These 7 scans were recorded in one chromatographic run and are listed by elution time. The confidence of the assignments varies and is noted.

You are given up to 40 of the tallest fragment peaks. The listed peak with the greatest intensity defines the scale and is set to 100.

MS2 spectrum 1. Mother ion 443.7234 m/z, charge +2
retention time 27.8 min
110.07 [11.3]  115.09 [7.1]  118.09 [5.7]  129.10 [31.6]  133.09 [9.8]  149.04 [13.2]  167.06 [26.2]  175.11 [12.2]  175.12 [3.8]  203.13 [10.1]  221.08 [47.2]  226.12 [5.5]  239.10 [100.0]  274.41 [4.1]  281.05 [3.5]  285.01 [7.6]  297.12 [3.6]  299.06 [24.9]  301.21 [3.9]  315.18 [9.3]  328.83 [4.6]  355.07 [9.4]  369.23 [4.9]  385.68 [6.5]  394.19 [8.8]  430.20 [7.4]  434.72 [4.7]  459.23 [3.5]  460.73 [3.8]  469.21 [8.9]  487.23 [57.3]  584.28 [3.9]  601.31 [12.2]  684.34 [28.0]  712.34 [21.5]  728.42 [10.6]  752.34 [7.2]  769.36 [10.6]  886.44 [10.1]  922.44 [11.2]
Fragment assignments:
- 118.09: y1
- 175.11: y2
- 430.20: b4
- 487.23: b5
- 584.28: b6
- 712.34: b7
- 769.36: b8
- 469.21: b5-H2O
- 752.34: b8-NH3
- 459.23: a5
- 684.34: a7
- 434.72: parent-H2O 2+
- 886.44: parent
Interpretation: RGSEGPQGV
How sure: fairly high
Chemical formula: C35H59N13O14; Explained intensity: 31%; Protein's organism: Homo sapiens

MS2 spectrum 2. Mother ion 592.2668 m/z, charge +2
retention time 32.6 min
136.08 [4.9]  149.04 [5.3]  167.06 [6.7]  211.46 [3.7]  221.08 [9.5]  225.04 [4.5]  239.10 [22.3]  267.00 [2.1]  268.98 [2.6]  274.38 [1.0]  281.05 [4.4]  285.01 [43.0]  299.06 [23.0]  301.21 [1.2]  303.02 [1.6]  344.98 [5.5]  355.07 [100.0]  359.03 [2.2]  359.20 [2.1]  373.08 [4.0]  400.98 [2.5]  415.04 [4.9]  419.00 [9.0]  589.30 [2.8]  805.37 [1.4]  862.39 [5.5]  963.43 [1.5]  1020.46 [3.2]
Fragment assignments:
- 359.20: y3
- 589.30: y5
- 805.37: y7
- 862.39: y8
- 963.43: y9
- 1020.46: y10
- 136.08: immonium Y
Interpretation: YGTGSETESPR
How sure: fairly high
Chemical formula: C48H74N14O21; Explained intensity: 8%; Protein's organism: Homo sapiens

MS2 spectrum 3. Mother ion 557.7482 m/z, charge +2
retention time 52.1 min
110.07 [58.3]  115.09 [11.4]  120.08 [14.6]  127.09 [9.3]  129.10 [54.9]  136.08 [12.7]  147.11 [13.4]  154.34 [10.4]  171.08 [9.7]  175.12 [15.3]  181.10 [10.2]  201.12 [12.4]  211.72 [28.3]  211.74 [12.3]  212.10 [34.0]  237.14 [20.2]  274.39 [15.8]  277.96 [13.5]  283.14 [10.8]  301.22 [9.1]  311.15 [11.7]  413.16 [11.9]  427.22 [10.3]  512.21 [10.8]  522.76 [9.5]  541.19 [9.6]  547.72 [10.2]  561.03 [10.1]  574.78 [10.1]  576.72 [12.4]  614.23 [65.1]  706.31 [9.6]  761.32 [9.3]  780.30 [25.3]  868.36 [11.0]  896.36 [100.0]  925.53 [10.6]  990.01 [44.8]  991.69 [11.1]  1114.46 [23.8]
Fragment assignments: -
Interpretation: unknown

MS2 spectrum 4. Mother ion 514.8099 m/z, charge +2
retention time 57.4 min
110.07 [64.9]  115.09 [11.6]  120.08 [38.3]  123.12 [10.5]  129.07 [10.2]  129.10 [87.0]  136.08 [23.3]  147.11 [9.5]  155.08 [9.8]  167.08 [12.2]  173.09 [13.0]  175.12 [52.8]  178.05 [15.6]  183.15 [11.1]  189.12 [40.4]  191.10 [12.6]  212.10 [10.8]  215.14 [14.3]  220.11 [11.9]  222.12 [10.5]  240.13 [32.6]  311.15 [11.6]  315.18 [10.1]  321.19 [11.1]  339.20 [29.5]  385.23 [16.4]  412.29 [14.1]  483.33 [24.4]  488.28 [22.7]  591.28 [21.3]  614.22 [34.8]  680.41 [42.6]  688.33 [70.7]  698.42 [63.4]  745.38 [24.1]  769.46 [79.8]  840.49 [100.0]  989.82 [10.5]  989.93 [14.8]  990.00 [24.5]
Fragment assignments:
- 189.12: y2
- 412.29: b4
- 483.33: b5
- 698.42: b7
- 769.46: b8
- 385.23: b8 2+
- 840.49: b9
- 680.41: b7-H2O
Interpretation: KLVAASQAALG
How sure: fairly high
Chemical formula: C45H81N13O14; Explained intensity: 34%; Protein's organism: Homo sapiens

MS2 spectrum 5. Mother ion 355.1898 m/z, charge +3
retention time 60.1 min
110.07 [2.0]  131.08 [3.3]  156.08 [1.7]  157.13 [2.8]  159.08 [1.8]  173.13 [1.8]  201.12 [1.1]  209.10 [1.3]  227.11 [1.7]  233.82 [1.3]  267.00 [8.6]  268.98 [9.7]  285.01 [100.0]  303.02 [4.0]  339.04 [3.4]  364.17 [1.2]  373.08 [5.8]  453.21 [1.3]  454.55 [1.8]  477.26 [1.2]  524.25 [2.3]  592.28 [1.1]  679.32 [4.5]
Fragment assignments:
- 156.08: y1
- 227.11: y2
- 364.17: y3
- 477.26: y4
- 592.28: y5
- 679.32: y6
- 201.12: b2
- 209.10: y2-H2O
- 173.13: a2
- 110.07: immonium H
Interpretation: LSALSDLHAH
How sure: fairly high
Chemical formula: C46H74N14O15; Explained intensity: 11%; Protein's organism: Homo sapiens

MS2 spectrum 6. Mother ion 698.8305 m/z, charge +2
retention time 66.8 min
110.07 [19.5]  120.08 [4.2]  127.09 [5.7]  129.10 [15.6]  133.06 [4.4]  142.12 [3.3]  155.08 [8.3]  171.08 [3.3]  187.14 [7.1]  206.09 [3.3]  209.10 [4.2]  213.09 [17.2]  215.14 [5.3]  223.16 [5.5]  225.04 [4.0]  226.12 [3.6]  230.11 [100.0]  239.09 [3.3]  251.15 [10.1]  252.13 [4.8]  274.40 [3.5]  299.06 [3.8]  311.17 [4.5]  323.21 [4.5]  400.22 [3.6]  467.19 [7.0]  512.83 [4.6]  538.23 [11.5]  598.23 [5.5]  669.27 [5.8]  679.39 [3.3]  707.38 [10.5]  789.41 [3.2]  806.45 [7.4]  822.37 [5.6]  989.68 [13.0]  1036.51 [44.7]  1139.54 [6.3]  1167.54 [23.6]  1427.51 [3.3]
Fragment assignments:
- 133.06: y1
- 230.11: y2
- 215.14: b2
- 400.22: b4
- 707.38: b7
- 806.45: b8
- 1036.51: b10
- 1167.54: b11
- 213.09: y2-NH3
- 311.17: b3-H2O
- 187.14: a2
- 679.39: a7
- 209.10: int AH
- 467.19: int HVDD
- 110.07: immonium H
Interpretation: LTNAVAHVDDMPN
How sure: high
Chemical formula: C58H93N17O21S; Explained intensity: 64%; Protein's organism: Homo sapiens

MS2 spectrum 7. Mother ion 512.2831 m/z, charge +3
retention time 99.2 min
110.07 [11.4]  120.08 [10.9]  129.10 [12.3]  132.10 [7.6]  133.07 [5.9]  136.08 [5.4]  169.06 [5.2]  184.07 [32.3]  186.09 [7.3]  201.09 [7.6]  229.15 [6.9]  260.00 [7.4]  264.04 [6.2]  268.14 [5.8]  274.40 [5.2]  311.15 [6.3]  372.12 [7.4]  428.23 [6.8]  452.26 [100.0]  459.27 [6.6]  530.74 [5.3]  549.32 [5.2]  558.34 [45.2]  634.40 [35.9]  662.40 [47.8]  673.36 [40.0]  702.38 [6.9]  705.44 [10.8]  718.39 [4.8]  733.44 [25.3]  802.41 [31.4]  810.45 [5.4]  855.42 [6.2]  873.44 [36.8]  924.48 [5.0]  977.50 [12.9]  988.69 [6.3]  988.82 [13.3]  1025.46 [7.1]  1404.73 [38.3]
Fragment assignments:
- 132.10: y1
- 459.27: y4
- 558.34: y5
- 673.36: y6
- 802.41: y7
- 873.44: y8
- 268.14: b2
- 452.26: b4
- 549.32: b5
- 662.40: b6
- 733.44: b7
- 977.50: b9
- 702.38: b13 2+
- 634.40: a6
- 705.44: a7
- 201.09: int AE
- 428.23: int DVRG
Interpretation: (pyro)-QRLAPLAEDVRGNL
How sure: high
Chemical formula: C66H111N21O21; Explained intensity: 66%; Protein's organism: Homo sapiens

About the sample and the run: Sample origin: Homo sapiens. The study characterizes the low molecular weight peptidome of human wound fluids (sterile acute drainage fluid after mastectomy, and dressing fluid from non-infected and infected facial skin graft wounds) to find biomarkers and antimicrobial peptides. The spectra come from peptides that were not subjected to protease digestion.